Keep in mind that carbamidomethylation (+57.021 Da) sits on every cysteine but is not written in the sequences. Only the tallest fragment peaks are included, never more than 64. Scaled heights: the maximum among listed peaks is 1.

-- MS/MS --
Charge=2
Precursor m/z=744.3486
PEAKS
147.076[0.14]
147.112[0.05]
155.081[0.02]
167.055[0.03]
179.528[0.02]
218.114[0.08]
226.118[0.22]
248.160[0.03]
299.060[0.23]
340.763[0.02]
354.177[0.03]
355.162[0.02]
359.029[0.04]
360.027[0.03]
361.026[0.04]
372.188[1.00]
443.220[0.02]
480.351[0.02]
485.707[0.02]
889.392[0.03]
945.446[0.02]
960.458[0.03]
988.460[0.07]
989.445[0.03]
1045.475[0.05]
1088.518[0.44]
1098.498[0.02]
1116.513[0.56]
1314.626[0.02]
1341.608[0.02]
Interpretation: EREGMSQAVGAPGAQ - 90%
Chemical formula: C59H98N20O23S
Mass error: -0.5 ppm
Explained intensity: 82%
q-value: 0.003
Source protein: Protein SEC13 homolog (npp-20, Q9N4A7)
Residues: 298-312
Organism: Caenorhabditis elegans
Measured neutral mass: 1486.683 Da
Peptide ends: one end was not made by the enzyme
Annotated peaks: y4 = 372.188; b11 = 1116.513; a11 = 1088.518; int GAP = 226.118; y1 = 147.076; y2 = 218.114; b9 = 988.460; b10 = 1045.475; a9 = 960.458; y4-H2O = 354.177; b8 = 889.392; b11-H2O = 1098.498; b14 = 1341.608; int PG = 155.081; y4-NH3 = 355.162; y5 = 443.220

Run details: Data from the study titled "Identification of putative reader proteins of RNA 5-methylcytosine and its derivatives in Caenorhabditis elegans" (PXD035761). The sample was taken from Caenorhabditis elegans. Whole-worm lysate pulldown with biotinylated modified RNA baits; TCEP reduction, iodoacetamide alkylation, Lys-C/trypsin digestion, C18 desalting; nano RP-LC (50 cm EASY-Spray C18, 4 h gradient) on Q Exactive, DDA top-15 HCD; MaxQuant, iBAQ. Recorded for this sample: material: whole worm lysate, RNA bait pulldown; time: gravid adult; medium: NGM plates with E. coli HB101. Peptides were generated by digestion with trypsin. Instrument used: Q Exactive. Fragment peaks have been charge-reduced to 1+ wherever their charge could be determined.